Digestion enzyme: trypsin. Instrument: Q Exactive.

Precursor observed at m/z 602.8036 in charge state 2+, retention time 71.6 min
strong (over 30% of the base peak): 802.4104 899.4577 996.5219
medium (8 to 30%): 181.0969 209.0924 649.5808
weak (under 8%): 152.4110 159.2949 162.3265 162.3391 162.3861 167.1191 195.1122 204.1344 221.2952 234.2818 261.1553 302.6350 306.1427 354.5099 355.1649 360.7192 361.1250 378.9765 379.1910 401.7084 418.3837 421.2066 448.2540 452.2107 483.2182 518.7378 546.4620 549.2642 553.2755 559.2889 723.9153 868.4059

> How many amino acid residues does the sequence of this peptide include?
Residue count: 11.

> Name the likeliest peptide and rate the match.
(pyro)-QPPPPEQPFGK
Posterior probability: 0.99
Other possibilities: none close

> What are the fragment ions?
204.1344 is y2 +GK | 448.2540 is y4 +PF | 802.4104 is y7 +PEQ | 401.7084 is y7(2+) | 899.4577 is y8 +P | 996.5219 is y9 +P | 209.0924 is b2 +(pyro)-QP | 306.1427 is b3 +P | 559.2889 is y5-NH3 | 483.2182 is b5-NH3 | 181.0969 is a2 | 167.1191 is internal-PP-CO | 195.1122 is internal-PP | 421.2066 is internal-PPPE | 452.2107 is internal-PPEQ | 549.2642 is internal-PPPEQ

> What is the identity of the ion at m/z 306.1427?
The peak at m/z 306.1427 belongs to b3, i.e. the first 3 residues (QPP), charge 1+.

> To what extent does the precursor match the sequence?
The deviation from the calculated m/z of 602.8035 is +0.2 ppm.